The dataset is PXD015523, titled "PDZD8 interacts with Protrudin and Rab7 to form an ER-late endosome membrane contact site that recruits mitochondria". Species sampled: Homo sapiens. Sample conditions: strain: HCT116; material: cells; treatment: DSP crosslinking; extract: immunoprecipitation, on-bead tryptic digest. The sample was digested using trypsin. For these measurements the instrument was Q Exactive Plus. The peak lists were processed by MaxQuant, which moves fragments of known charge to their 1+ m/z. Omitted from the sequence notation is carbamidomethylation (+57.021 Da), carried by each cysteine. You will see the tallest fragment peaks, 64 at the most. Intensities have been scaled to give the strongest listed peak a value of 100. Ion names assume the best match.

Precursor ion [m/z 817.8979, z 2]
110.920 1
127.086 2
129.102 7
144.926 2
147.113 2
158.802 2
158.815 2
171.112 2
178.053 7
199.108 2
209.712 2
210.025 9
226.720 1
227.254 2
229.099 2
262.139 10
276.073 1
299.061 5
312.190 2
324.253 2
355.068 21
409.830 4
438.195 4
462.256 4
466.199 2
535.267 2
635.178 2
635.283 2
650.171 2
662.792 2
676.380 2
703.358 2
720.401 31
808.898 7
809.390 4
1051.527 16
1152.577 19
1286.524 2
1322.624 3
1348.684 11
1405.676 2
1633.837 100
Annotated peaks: 262.139 y2; 462.256 y4; 466.199 b5-NH3; 676.380 y6; 703.358 y14^2+; 808.898 precursor-H2O^2+; 809.390 precursor-NH3^2+; 1051.527 y10; 1152.577 y11; 1348.684 y13
Possible identities:
* DNGPVTSNSSTLSLKD 90%
Modified residues: none; Theoretical neutral mass: 1633.7795 Da; Share of listed intensity explained: 25%; Source protein: TLC domain-containing protein 2 (TLCD2, A6NGC4); Protein's organism: Homo sapiens